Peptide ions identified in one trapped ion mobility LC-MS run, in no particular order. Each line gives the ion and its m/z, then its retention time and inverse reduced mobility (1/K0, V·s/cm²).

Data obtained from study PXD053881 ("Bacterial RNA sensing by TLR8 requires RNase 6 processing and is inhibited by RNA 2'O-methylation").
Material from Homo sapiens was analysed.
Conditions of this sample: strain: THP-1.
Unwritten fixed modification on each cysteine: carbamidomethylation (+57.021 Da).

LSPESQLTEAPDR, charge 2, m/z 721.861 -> 1/K0 0.945, RT 34.3 min
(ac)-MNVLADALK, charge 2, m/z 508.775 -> 1/K0 0.865, RT 81.0 min
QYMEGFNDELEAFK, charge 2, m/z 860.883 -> 1/K0 1.074, RT 74.5 min
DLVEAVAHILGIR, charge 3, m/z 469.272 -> 1/K0 0.765, RT 95.2 min
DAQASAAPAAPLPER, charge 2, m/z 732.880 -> 1/K0 0.987, RT 31.8 min
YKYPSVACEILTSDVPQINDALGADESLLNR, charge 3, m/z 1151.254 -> 1/K0 1.091, RT 87.7 min
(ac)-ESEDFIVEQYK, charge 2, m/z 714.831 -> 1/K0 0.976, RT 60.2 min
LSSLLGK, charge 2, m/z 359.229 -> 1/K0 0.720, RT 23.4 min
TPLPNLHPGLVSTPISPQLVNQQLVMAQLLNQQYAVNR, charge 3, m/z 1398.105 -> 1/K0 1.178, RT 89.5 min
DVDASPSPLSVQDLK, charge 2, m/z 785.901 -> 1/K0 1.025, RT 60.1 min
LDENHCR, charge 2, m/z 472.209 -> 1/K0 0.784, RT 6.1 min
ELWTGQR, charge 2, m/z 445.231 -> 1/K0 0.782, RT 23.0 min
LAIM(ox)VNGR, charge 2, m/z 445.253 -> 1/K0 0.797, RT 26.4 min
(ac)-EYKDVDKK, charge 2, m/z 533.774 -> 1/K0 0.847, RT 6.1 min
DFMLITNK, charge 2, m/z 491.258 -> 1/K0 0.823, RT 57.5 min
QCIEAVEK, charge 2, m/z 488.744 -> 1/K0 0.850, RT 11.1 min
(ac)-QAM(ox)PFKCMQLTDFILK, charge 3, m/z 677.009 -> 1/K0 0.880, RT 83.5 min
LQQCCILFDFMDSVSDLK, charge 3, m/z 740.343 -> 1/K0 0.976, RT 93.2 min
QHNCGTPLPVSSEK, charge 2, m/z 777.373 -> 1/K0 1.008, RT 13.0 min
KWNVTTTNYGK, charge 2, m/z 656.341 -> 1/K0 0.951, RT 19.8 min
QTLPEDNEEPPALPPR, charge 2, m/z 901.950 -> 1/K0 1.079, RT 47.7 min
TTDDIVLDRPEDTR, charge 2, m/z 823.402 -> 1/K0 1.076, RT 31.4 min
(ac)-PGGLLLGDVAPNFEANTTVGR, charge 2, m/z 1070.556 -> 1/K0 1.210, RT 80.8 min
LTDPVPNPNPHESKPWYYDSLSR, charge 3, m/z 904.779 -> 1/K0 0.961, RT 59.4 min
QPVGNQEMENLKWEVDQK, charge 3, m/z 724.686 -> 1/K0 0.955, RT 53.6 min
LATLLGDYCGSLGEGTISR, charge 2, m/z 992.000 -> 1/K0 1.189, RT 75.0 min
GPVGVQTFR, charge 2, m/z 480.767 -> 1/K0 0.825, RT 27.7 min
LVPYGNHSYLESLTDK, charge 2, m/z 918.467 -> 1/K0 1.173, RT 56.8 min
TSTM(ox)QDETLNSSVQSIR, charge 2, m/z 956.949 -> 1/K0 1.105, RT 36.0 min
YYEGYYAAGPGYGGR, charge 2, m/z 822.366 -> 1/K0 1.067, RT 41.5 min
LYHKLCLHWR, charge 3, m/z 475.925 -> 1/K0 0.766, RT 22.3 min
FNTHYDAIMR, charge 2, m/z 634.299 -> 1/K0 0.940, RT 34.3 min
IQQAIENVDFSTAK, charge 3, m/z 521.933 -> 1/K0 0.807, RT 64.1 min
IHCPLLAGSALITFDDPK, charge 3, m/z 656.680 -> 1/K0 0.886, RT 76.5 min
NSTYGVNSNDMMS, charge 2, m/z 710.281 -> 1/K0 0.955, RT 41.1 min
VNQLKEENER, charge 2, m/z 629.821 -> 1/K0 0.922, RT 6.2 min
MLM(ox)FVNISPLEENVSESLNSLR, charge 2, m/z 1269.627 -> 1/K0 1.332, RT 91.0 min
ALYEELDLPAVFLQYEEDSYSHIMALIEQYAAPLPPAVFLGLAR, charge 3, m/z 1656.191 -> 1/K0 1.325, RT 95.5 min
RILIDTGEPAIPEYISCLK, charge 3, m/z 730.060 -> 1/K0 0.886, RT 77.7 min
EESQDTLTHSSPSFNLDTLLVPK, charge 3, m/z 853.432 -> 1/K0 0.945, RT 80.5 min
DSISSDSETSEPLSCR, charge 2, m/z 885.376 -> 1/K0 1.066, RT 30.5 min
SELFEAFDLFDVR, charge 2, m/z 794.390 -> 1/K0 1.032, RT 92.3 min
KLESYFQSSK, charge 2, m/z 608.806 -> 1/K0 0.927, RT 20.1 min
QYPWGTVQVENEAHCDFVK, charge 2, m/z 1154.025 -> 1/K0 1.229, RT 65.4 min
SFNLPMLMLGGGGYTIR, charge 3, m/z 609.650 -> 1/K0 0.921, RT 89.9 min
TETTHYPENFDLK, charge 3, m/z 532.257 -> 1/K0 0.790, RT 36.7 min
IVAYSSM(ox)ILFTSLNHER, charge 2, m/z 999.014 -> 1/K0 1.254, RT 69.3 min
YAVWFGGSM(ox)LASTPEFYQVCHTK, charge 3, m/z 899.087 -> 1/K0 1.033, RT 78.6 min
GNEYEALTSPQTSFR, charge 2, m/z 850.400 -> 1/K0 1.065, RT 54.1 min
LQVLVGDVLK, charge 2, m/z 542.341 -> 1/K0 0.868, RT 67.1 min
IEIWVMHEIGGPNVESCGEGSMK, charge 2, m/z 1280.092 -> 1/K0 1.313, RT 74.5 min
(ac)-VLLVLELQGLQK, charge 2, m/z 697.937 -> 1/K0 1.010, RT 95.3 min
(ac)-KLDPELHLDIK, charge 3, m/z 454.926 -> 1/K0 0.766, RT 56.6 min
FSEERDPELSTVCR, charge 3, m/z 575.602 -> 1/K0 0.786, RT 29.6 min
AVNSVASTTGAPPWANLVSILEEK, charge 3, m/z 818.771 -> 1/K0 0.929, RT 92.8 min